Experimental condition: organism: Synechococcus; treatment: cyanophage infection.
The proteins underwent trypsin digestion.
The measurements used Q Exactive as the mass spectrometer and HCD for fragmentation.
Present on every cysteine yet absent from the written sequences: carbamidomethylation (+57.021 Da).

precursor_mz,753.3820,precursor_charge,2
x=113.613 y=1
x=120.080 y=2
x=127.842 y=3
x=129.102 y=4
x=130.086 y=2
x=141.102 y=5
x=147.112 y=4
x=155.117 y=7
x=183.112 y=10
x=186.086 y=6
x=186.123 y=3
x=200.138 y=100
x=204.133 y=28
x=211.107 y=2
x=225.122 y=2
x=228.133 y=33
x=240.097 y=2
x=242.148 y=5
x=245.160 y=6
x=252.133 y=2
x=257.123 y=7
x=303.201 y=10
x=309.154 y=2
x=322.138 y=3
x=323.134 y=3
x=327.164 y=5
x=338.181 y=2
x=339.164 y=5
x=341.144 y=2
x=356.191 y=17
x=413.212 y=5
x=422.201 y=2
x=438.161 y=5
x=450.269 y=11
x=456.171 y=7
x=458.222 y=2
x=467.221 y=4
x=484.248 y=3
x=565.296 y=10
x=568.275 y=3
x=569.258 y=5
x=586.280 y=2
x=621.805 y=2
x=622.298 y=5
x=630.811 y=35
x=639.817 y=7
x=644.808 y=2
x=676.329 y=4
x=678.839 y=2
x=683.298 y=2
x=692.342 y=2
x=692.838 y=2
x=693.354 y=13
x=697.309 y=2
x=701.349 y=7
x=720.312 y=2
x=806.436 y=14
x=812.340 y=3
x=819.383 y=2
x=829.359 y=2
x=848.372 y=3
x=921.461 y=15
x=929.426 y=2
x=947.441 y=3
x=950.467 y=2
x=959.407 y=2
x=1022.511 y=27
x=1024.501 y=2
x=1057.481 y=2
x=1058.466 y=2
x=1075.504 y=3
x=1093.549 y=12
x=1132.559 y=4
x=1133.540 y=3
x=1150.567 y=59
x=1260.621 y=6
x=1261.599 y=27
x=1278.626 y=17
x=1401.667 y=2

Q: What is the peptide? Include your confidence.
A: NIQGATDLQDFVGK
Confidence in the match: confident, 99%
Also possible: none

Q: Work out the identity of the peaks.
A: {"120.080": "immonium F", "129.102": "y1-H2O", "130.086": "y1-NH3", "147.112": "y1", "186.086": "int QG", "186.123": "y2-H2O", "200.138": "a2", "204.133": "y2", "211.107": "b2-NH3", "228.133": "b2", "242.148": "int IQ", "257.123": "int QGA", "303.201": "y3", "338.181": "b3-H2O", "339.164": "b3-NH3", "356.191": "b3", "413.212": "b4", "450.269": "y4", "458.222": "int TDLQ", "467.221": "b5-NH3", "484.248": "b5", "565.296": "y5", "568.275": "b6-NH3", "630.811": "y12-H2O^2+", "639.817": "y12^2+", "676.329": "y6-NH3", "683.298": "b7-NH3", "693.354": "y6", "806.436": "y7", "921.461": "y8", "1022.511": "y9", "1093.549": "y10", "1132.559": "y11-H2O", "1133.540": "y11-NH3", "1150.567": "y11", "1260.621": "y12-H2O", "1261.599": "y12-NH3", "1278.626": "y12"}

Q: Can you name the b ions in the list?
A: b2, b3, b4 and b5.